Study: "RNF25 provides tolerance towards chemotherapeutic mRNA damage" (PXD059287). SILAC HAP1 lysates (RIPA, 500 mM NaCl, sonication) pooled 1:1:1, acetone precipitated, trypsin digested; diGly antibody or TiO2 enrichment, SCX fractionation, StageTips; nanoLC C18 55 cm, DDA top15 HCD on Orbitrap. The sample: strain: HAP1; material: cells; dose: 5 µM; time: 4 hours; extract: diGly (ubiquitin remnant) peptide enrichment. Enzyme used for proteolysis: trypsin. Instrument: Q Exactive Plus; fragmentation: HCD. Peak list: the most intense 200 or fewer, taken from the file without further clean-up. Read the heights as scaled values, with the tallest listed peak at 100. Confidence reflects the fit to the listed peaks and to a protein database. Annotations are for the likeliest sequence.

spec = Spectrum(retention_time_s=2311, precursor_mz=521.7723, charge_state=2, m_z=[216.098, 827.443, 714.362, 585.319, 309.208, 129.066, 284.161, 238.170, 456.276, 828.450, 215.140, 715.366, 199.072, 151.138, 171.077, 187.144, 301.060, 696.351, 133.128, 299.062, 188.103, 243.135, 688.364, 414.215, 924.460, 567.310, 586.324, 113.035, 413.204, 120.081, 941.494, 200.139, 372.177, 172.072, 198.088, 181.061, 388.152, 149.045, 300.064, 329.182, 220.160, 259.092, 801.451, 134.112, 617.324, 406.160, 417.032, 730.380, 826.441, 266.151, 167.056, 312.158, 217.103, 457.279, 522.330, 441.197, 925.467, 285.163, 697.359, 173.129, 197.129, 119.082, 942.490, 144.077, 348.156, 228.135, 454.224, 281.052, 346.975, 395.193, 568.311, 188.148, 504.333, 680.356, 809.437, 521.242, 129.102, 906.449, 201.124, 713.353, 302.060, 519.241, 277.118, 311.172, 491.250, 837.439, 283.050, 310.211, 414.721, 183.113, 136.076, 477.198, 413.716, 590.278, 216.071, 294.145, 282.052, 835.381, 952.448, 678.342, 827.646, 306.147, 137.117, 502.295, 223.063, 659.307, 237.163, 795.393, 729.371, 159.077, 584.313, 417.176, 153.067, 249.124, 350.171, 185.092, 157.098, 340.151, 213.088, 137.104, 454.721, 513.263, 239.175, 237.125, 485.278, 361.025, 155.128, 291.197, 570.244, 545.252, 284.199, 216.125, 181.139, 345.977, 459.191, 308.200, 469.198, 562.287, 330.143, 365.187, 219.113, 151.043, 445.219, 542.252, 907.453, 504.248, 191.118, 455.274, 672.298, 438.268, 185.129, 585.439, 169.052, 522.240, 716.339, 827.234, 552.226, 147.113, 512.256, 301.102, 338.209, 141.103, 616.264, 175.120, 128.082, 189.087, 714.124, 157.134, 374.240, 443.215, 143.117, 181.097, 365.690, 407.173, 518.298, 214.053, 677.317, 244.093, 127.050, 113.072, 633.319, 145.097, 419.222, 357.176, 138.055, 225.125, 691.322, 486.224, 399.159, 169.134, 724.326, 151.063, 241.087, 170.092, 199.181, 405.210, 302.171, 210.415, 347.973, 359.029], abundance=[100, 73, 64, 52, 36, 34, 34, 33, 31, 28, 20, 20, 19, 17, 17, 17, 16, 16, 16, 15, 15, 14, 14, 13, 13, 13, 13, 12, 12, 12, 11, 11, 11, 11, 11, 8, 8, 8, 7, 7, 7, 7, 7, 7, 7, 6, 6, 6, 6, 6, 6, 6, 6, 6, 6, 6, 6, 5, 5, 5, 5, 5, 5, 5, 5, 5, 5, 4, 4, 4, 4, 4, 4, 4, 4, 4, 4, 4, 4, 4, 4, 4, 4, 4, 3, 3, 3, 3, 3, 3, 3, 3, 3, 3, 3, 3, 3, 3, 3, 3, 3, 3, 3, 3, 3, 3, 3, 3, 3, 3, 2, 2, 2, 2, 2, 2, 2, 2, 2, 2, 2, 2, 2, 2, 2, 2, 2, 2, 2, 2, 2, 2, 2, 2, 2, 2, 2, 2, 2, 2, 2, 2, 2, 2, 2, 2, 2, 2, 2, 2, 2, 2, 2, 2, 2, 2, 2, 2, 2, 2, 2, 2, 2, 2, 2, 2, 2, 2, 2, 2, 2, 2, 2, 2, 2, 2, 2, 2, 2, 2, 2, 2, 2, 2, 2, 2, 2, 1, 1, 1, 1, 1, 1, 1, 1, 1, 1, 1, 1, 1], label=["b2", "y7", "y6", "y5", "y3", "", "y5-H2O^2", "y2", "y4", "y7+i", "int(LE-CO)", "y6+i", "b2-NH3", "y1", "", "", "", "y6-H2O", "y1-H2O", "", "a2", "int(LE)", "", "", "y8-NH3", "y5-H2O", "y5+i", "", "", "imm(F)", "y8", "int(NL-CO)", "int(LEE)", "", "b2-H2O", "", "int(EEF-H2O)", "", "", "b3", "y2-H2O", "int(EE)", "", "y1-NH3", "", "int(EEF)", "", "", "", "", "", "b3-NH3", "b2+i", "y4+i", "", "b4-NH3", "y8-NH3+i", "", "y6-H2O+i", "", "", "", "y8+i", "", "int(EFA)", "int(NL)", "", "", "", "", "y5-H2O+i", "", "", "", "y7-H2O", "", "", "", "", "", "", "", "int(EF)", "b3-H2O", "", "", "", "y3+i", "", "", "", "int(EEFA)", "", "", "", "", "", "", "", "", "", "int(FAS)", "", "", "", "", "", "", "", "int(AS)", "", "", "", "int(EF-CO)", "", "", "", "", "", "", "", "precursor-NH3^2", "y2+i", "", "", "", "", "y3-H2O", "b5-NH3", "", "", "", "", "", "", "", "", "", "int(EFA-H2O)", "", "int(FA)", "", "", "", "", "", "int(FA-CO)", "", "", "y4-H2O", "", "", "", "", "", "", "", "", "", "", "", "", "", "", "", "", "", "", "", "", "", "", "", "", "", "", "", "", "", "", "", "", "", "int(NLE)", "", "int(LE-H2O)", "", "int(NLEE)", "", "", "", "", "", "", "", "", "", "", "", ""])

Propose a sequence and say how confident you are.
TNLEEFASK(+4), 99%